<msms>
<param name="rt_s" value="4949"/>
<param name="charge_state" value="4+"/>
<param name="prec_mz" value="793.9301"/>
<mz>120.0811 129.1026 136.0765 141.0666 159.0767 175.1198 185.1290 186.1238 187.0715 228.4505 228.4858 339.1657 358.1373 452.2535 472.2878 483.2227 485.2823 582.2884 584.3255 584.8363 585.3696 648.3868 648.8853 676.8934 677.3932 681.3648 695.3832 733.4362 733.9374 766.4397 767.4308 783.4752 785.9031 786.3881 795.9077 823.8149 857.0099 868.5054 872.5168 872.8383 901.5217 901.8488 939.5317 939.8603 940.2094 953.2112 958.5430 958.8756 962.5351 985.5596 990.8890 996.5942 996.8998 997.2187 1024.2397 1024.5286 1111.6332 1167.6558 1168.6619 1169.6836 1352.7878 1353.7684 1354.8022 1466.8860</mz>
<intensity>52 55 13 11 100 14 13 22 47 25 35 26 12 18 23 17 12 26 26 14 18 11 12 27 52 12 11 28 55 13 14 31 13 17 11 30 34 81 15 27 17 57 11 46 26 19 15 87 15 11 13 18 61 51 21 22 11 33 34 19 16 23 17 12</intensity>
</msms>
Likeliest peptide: DANGNSFATRLSNIFVIGKGNKPWISLPR
Estimated confidence: 0.90
PTMs: none; Theoretical neutral mass: 3171.6942 Da; Error: -0.9 ppm; Bonds covered: 11 of 28; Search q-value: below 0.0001; Protein: Small ribosomal subunit protein eS4, X isoform (RPS4X, P62701); Organism: Homo sapiens; Order taken from the database: D1-A2, N3-G4, N5-V16, G20-N21, P23-W24, S26-P28
Assigned peaks:
175.1198  y1
472.2878  y4
585.3696  y5
868.5054  y7
996.5942  y8
1167.6558  y10
584.3255  y10^2
648.3868  y11^2
1352.7878  y12
676.8934  y12^2
733.4362  y13^2
187.0715  b2
358.1373  b4
159.0767  a2
120.0811  immonium F
648.8853  y11^2 M+1
1168.6619  y10 M+1

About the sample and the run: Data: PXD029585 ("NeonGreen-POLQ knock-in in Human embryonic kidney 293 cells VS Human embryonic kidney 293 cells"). The sample is from Homo sapiens. Recorded for this sample: strain: HEK-293T; material: nuclear extract; extract: mNeonGreen-Trap immunoprecipitation. Proteins were proteolysed with trypsin. For these measurements the instrument was Orbitrap Exploris 480 and fragmentation was done by HCD.